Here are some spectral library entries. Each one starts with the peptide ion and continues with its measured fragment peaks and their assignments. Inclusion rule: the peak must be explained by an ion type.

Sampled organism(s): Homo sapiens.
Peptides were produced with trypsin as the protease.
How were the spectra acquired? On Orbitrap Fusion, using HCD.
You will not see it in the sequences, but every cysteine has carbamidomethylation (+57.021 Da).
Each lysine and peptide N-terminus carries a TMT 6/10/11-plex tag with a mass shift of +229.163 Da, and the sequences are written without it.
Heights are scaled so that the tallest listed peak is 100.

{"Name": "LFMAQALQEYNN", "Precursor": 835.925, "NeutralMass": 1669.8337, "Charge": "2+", "MZ": [891.50, 820.46, 1004.58, 692.40, 621.36, 136.08, 1132.64, 247.10, 1261.68, 490.32, 258.11, 230.08, 230.17, 278.11, 343.25, 792.46, 133.06, 242.15, 393.14, 200.10, 863.50, 410.17, 1104.64, 101.07], "ab": [100, 66, 44, 32, 32, 28, 20, 18, 18, 17, 15, 15, 13, 12, 10, 8, 7, 7, 7, 7, 6, 5, 5, 4], "label": ["b6", "b5", "b7", "b4", "b3", "immonium Y", "b8", "y2", "b9", "b2", "internal QE", "y2-NH3", "intact tag", "internal YN", "b1", "a5", "y1", "internal LQ", "y3-NH3", "internal AQ", "a6", "y3", "a8", "immonium Q"]}
Certainty: 99%

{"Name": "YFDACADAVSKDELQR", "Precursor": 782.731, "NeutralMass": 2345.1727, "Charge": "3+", "MZ": [637.87, 655.33, 230.17, 1072.46, 846.43, 545.30, 901.45, 175.12, 977.48, 393.23, 726.37, 965.97, 416.26, 1104.62, 776.73, 1143.50, 886.40, 365.24, 133.04, 540.30, 1242.56, 552.82, 1274.72, 1022.51, 957.44, 810.92, 286.15, 347.10, 660.33], "ab": [100, 71, 63, 61, 59, 54, 45, 39, 29, 27, 26, 21, 19, 16, 15, 15, 14, 13, 11, 10, 9, 8, 8, 8, 8, 7, 7, 7, 7], "label": ["y9^2", "b3", "intact tag", "b7", "y13^2", "y4", "b12^2", "y1", "y15^2", "b1", "b4", "b13^2", "y3", "y7", "prec-H2O^3", "b8", "b5", "a1", "immonium C(cam)", "b2", "b9", "y7^2", "y9", "b14^2", "b6", "y12^2", "y2-NH3", "internal DAC", "y5"]}
Certainty: 99%